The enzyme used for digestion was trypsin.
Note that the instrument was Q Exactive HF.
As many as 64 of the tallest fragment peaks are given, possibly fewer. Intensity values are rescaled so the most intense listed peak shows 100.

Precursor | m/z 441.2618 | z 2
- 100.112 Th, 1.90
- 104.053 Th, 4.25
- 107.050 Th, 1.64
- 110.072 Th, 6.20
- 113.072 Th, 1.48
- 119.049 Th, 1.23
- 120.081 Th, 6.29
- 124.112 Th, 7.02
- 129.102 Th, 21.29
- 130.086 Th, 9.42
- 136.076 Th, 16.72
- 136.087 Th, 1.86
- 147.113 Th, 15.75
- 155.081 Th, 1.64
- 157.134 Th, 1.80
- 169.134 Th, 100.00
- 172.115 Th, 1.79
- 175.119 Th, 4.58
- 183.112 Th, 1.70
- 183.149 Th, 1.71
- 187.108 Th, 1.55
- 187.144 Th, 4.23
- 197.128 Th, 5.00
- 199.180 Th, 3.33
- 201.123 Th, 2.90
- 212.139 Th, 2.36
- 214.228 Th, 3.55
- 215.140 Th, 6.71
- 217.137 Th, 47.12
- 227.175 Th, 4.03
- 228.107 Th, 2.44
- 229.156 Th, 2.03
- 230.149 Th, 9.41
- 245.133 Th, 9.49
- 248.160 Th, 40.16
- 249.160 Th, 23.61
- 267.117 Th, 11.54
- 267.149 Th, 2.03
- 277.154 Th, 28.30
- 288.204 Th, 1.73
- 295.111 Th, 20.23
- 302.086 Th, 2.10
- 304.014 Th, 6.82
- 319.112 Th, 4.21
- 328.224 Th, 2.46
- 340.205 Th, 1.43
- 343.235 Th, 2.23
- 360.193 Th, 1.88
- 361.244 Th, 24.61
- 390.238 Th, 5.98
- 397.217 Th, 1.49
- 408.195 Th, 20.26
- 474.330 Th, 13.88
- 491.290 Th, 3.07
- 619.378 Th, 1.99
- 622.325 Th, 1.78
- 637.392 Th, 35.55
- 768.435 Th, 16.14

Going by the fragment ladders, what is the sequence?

The precursor's neutral mass is 880.509 Da, given m/z 441.2618 and charge 2+.

y series, reading in from the C-terminus, initial value water plus a proton (19.018):
y1 147.113: +128.095 = K
y2 248.160: +101.047 = T
y3 361.244: +113.084 = L/I
y4 474.330: +113.086 = L/I
y5 637.392: +163.062 = Y
y6 768.435: +131.043 = M
MH+ - last y ion: 113.08 = L/I

In the b series, reading runs from the N-terminus and begins at a proton (1.007):
b2 245.133: +244.126 = possibly F + P, or L/I + M
b3 408.195: +163.062 = Y

The matched peptide reads LMYLITK and has a calculated mass of 880.509 Da. These steps cannot tell L from I.

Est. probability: 99%
Interpreted peaks: 104.053 imm. M, 129.102 y1-18, 130.086 y1-17, 136.076 imm. Y, 147.113 y1, 187.144 internal-IT-28, 197.128 internal-IT-18, 199.180 internal-LI-28, 215.140 internal-IT, 217.137 a2, 227.175 internal-LI, 229.156 y4-17^2, 230.149 y2-18, 245.133 b2, 248.160 y2, 249.160 internal-YL-28, 267.117 internal-MY-28, 277.154 internal-YL, 295.111 internal-MY, 328.224 internal-LIT, 343.235 y3-18, 361.244 y3, 390.238 internal-YLI, 408.195 b3, 474.330 y4, 491.290 internal-YLIT, 619.378 y5-18, 637.392 y5, 768.435 y6